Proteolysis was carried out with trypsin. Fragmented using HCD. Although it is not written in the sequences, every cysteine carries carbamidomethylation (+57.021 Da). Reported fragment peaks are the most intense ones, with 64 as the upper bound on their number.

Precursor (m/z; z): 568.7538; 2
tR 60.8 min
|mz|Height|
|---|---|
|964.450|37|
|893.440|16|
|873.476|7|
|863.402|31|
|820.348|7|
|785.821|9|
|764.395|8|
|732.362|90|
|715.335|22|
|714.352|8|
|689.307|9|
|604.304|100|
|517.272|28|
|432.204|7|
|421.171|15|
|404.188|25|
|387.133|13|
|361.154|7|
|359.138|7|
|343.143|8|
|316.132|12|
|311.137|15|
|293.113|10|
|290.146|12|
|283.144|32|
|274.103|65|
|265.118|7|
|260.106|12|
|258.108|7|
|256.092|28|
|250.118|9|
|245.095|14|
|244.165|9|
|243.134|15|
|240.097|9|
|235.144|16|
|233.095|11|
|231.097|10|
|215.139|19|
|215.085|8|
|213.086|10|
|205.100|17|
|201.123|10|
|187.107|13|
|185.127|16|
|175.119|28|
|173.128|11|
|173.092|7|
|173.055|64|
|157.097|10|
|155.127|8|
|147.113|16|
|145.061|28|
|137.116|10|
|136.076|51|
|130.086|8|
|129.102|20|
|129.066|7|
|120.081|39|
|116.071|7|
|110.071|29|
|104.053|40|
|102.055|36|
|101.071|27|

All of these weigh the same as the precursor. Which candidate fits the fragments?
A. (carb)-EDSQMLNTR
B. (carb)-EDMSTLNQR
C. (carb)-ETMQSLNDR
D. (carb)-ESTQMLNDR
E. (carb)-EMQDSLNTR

(carb)-ETMQSLNDR, choice C.

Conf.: 0.99
Marked peaks: 175.119 is y1, 290.146 is y2, 404.188 is y3, 517.272 is y4, 604.304 is y5, 732.362 is y6, 863.402 is y7, 432.204 is y7++, 964.450 is y8, 173.055 is b1, 274.103 is b2, 714.352 is y6-H2O, 715.335 is y6-NH3, 256.092 is b2-H2O, 387.133 is b3-H2O, 145.061 is a1, 173.128 is internal SL-CO, 201.123 is internal SL, 205.100 is internal TM-CO, 215.085 is internal TM-H2O, 233.095 is internal TM, 260.106 is internal MQ, 343.143 is internal TMQ-H2O, 361.154 is internal TMQ, 101.071 is immonium Q, 102.055 is immonium E, 104.053 is immonium M